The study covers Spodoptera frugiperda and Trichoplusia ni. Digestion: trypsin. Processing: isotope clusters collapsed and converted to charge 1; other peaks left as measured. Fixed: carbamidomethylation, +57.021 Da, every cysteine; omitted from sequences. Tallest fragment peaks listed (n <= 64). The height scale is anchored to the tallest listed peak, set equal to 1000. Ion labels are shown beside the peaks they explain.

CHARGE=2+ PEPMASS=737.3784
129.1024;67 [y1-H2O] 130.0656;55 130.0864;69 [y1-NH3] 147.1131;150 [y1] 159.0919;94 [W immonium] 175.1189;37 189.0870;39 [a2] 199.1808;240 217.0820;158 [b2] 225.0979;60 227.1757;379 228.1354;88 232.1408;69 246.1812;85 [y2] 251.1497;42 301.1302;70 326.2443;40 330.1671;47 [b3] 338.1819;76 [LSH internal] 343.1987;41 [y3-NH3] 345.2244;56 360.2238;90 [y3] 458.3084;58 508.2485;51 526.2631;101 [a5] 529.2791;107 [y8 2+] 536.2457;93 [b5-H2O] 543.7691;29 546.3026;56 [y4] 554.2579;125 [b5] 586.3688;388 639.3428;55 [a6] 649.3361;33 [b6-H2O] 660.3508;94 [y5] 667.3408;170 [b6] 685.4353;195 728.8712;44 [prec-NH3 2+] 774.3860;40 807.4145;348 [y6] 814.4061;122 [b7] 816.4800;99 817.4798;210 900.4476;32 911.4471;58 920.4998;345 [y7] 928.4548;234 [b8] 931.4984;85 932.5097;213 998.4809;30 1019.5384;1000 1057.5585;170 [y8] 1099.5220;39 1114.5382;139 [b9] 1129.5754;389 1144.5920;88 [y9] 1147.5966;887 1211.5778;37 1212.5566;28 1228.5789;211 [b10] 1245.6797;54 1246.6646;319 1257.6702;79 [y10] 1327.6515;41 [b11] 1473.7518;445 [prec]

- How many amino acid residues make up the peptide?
  12 residues long.

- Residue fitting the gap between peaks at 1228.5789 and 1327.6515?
  The gap equals 99.0726 and corresponds to valine (V), which has a residue mass of 99.0684.

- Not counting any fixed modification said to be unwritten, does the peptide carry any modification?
  None to report.

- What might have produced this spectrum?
    TDLSHLFNWNVK: 99%

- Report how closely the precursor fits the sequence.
  From the calculated m/z, 737.3779, an error of +0.7 ppm follows.

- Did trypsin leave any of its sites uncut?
  Count: 0.

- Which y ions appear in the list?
  y1, y2, y3, y4, y5, y6, y7, y8, y9 and y10.